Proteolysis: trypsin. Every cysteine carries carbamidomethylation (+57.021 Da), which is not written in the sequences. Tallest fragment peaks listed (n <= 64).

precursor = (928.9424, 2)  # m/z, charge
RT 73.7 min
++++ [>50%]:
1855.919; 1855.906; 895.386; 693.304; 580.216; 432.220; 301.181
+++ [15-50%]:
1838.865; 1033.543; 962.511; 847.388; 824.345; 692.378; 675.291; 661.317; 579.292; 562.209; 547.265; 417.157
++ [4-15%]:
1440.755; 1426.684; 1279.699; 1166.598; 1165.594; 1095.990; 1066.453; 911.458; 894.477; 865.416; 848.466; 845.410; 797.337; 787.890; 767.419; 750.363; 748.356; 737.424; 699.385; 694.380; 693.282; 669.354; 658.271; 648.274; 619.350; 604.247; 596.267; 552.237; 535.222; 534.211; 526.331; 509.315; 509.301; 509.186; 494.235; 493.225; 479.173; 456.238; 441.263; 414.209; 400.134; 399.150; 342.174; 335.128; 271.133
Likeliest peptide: EATDYLMANGVIFMPGK
Est. probability: 99%
PTMs: none
Precursor error: -7.9 ppm
Backbone bonds with an ion: 10 of 16
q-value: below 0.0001
Order not shown by the fragments: E1-D4, M14-K17
Peaks accounted for:
- y4, 432.220
- y5 +F, 579.292
- y6 +I, 692.378
- y8 +GV, 848.466
- y9 +N, 962.511
- y10 +A, 1033.543
- y13 +YLM, 1440.755
- b4, 417.157
- b5 +Y, 580.216
- b6 +L, 693.304
- b7 +M, 824.345
- b8 +A, 895.386
- b10 +NG, 1066.453
- b4-H2O, 399.150
- b5-H2O, 562.209
- b6-H2O, 675.291
- internal ANGV, 342.174
- internal TDYL, 493.225